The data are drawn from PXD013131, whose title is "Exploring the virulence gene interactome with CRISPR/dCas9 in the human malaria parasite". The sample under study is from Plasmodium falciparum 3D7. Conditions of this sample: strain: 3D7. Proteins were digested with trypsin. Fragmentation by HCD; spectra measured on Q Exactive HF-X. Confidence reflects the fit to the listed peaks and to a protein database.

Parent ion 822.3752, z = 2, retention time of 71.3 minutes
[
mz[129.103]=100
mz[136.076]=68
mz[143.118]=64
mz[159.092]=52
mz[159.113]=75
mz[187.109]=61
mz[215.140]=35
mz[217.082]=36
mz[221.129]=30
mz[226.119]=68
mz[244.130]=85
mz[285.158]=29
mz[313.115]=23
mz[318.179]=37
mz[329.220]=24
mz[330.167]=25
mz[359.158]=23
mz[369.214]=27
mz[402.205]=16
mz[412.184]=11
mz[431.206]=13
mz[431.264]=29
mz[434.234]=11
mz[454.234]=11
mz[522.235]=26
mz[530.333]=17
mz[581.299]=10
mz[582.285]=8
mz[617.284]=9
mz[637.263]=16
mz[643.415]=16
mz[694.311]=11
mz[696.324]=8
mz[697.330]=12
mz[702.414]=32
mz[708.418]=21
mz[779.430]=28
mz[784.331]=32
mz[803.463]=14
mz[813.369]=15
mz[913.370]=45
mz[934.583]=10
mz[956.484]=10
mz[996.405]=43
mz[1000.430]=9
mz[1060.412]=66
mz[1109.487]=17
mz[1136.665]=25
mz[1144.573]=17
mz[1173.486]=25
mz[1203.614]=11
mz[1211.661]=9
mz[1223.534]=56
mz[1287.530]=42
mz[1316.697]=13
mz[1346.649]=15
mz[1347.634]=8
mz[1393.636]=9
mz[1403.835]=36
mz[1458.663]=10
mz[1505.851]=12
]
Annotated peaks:
522.235,y4+
637.263,y5+ +D
784.331,y6+ +F
913.370,y7+ +E
1060.412,y8+ +M[Oxidation]
1173.486,y9+ +I
1287.530,y10+ +N
187.109,b2+ +SV
244.130,b3+ +G
996.405,y8-CH4SO+
1223.534,y10-CH4SO+
1393.636,y12-CH4SO+
226.119,b3-H2O+
454.234,b5-NH3+
159.113,a2+
813.369,precursor-H2O++
285.158,int. GIN
ID: SVGINIM[Oxidation]EFDEMSR, secure, 99%
Mass error: +1.7 ppm
Bonds covered: 9 of 13
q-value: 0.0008
Taxon: Plasmodium falciparum
Measured neutral mass: 1642.736 Da
Order not shown by the fragments: S1-V2, E11-R14